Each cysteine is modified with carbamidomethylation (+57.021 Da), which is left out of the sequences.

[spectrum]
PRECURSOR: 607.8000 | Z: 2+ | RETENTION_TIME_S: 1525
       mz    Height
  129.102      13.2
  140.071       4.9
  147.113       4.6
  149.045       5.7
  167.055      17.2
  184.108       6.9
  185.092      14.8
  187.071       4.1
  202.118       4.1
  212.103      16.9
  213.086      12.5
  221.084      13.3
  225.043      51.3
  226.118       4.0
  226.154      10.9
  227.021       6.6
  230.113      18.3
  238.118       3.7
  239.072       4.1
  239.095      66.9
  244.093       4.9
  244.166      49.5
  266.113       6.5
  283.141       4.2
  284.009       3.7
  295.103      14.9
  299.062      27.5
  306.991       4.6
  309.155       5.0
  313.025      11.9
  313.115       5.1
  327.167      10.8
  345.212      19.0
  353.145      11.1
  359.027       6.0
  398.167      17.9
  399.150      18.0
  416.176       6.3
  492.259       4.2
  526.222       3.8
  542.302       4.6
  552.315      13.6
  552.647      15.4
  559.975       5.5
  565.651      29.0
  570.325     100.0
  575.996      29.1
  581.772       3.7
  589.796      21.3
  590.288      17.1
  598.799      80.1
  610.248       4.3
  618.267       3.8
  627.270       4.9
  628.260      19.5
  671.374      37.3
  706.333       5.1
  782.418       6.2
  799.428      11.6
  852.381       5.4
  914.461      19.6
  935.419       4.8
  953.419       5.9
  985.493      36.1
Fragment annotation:
m/z 147.113: y1
m/z 244.166: y2
m/z 345.212: y3
m/z 570.325: y6
m/z 671.374: y7
m/z 799.428: y8
m/z 914.461: y9
m/z 985.493: y10
m/z 230.113: b2
m/z 416.176: b4
m/z 129.102: y1-H2O
m/z 226.154: y2-H2O
m/z 552.315: y6-H2O
m/z 212.103: b2-H2O
m/z 213.086: b2-NH3
m/z 283.141: b3-H2O
m/z 398.167: b4-H2O
m/z 399.150: b4-NH3
m/z 526.222: b5-H2O
m/z 627.270: b6-H2O
m/z 628.260: b6-NH3
m/z 852.381: b9-H2O
m/z 953.419: b10-H2O
m/z 202.118: a2
m/z 598.799: precursor-H2O++
m/z 187.071: internal AD
m/z 226.118: internal PGA
m/z 244.093: internal DQ
m/z 309.155: internal QTP-H2O
m/z 327.167: internal QTP
What it could be:
1. QTADQTPGATPK (90%)
Mods: none | Formula: C50H83N15O20 | Bond coverage: 8 of 11 | Protein: Splicing factor 3B subunit 1 (SF3B1, O75533) | Precursor neutral mass: 1213.585 Da | Order not shown by the fragments: Q1-T2, P7-A9

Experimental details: Sample from Homo sapiens. The peptide ions were fragmented by HCD.